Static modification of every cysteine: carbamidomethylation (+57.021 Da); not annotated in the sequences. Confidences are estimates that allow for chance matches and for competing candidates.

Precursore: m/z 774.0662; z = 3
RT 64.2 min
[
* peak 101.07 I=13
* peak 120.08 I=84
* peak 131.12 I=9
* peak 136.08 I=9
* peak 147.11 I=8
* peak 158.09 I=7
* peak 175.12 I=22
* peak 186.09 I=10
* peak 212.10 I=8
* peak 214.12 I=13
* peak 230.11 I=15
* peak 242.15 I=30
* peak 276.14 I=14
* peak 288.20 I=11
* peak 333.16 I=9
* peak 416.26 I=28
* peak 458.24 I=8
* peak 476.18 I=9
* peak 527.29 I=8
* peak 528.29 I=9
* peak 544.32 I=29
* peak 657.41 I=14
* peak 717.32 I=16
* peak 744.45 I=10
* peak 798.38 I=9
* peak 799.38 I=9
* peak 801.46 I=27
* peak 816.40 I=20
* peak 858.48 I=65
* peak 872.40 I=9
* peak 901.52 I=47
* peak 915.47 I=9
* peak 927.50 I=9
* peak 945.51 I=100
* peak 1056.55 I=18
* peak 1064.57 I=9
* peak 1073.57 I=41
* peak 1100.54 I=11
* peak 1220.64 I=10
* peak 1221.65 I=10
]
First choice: IQTQMDVVNAFQSGGSIQGALR
Reliability: 99%
Alternative assignments: n/a
Modifications: none | Chemical formula: C98H162N30O33S | Monoisotopic mass: 2319.1641 Da | Explained intensity: 86% | Bonds covered: 14 of 21 | Precursor neutral mass: 2319.177 Da | Residues the ladder does not order: I1-Q2, T3-D6, N9-A10, G15-S16, G19-A20
Identified fragments:
945.51  y10
120.08  Imm-F
858.48  y9
1073.57  y11
242.15  b2
544.32  y5
416.26  y4
801.46  y8
175.12  y1
816.40  b7
1056.55  y11-NH3
717.32  b6
230.11  QT internal
276.14  FQ internal
657.41  y6
214.12  VN internal
101.07  Imm-Q
288.20  y2
1100.54  b10
1221.65  y12 iso1
186.09  NA internal
1220.64  y12
528.29  y11-H2O++
915.47  b8
798.38  b7-H2O
799.38  b7-NH3
927.50  y10-H2O
476.18  TQMD internal
333.16  NAF internal
212.10  QT-H2O internal
527.29  y5-NH3
158.09  y1-NH3

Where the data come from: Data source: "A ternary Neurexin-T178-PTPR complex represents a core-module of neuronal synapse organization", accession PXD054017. Species listed for the study: Mus musculus and Rattus norvegicus. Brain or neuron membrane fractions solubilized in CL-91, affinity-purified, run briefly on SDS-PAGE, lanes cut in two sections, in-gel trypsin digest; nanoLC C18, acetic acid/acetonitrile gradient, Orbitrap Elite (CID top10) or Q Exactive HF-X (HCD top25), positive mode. The proteins were cleaved with trypsin. Fragmented by HCD.